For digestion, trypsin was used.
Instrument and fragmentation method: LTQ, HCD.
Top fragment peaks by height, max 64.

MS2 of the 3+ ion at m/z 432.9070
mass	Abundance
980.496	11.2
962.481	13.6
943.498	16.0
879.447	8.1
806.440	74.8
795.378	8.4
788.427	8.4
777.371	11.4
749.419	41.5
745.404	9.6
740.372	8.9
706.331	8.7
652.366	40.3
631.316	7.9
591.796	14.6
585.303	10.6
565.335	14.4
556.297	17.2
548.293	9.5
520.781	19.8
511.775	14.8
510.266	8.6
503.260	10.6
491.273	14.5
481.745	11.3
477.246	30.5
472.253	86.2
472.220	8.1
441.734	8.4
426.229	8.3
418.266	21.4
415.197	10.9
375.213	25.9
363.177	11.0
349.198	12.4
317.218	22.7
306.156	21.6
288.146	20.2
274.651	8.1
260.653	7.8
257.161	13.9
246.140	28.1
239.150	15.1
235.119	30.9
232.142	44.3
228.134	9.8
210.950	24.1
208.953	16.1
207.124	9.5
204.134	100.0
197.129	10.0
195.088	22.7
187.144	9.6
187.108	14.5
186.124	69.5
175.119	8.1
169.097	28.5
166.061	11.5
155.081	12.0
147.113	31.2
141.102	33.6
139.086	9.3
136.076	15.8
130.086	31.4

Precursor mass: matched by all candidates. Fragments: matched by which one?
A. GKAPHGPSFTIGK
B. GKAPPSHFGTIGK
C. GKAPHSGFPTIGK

Final answer: A, GKAPHGPSFTIGK. Looking at matched b and y ions, we get 21 for A, 12 for B and 15 for C.

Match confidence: 0.99
Assignments: y1-NH3 at 130.086 | y1 at 147.113 | internal GP at 155.081 | b2-NH3 at 169.097 | b2 at 186.124 | y2-NH3 at 187.108 | internal HG at 195.088 | y2 at 204.134 | internal PH-CO at 207.124 | internal PH at 235.119 | b3-H2O at 239.150 | b5^2 at 246.140 | b3 at 257.161 | b6^2 at 274.651 | internal APH at 306.156 | y3 at 317.218 | internal APHG at 363.177 | y7^2 at 375.213 | y4 at 418.266 | y9^2 at 472.253 | b10-H2O^2 at 481.745 | b5 at 491.273 | y10-H2O^2 at 511.775 | y10^2 at 520.781 | b6 at 548.293 | y11^2 at 556.297 | y5 at 565.335 | y6 at 652.366 | y7 at 749.419 | y8-H2O at 788.427 | y8 at 806.440 | b9 at 879.447 | y9 at 943.498 | b10-H2O at 962.481 | b10 at 980.496